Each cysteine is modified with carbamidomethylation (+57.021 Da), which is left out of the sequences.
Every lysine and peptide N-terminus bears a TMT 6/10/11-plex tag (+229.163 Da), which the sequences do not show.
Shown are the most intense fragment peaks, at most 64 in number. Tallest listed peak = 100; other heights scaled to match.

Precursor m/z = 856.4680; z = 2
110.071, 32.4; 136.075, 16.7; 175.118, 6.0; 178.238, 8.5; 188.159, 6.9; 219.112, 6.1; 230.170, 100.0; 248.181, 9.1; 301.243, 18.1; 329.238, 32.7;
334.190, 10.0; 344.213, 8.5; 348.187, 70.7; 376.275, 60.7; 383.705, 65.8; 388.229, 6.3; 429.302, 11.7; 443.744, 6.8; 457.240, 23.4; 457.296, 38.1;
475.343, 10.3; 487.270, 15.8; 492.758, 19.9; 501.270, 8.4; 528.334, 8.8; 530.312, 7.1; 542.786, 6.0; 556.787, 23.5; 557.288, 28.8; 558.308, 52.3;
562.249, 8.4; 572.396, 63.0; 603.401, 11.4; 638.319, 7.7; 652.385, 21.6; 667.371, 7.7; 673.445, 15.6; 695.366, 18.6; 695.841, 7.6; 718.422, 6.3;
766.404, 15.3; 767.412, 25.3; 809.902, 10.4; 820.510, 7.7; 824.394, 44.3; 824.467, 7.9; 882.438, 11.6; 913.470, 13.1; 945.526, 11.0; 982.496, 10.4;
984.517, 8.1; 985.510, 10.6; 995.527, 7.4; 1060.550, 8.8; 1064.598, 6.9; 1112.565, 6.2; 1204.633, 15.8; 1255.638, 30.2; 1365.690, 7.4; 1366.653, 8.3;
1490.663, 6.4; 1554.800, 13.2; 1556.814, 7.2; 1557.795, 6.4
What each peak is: 376.275 is y1 +K, 652.385 is y3 +FQ[Deamidated], 767.412 is y4 +D, 882.438 is y5 +D, 995.527 is y6 +L, 1255.638 is y8 +PY, 329.238 is b1 +V, 457.296 is b2 +Q, 945.526 is b6, 1060.550 is b7 +D, 1365.690 is y9-H2O, 301.243 is a1, 429.302 is a2, 136.075 is Imm-Y, 230.170 is tag ion
Putative peptide: VQPYLDDFQ[Deamidated]K, probability 98%
Modified residues: deamidation on Q9 | Monoisotopic mass: 1710.9234 Da | Explained intensity: 34% | Source protein: Apolipoprotein A-I (APOA1, A0ABI7YH13) | Species: Felis catus

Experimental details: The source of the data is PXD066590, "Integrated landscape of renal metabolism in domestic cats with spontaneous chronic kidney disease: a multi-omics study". Organism: Felis catus. Conditions of this sample: material: kidney cortex. Proteins were digested with trypsin. The instrument used was Orbitrap Fusion Lumos.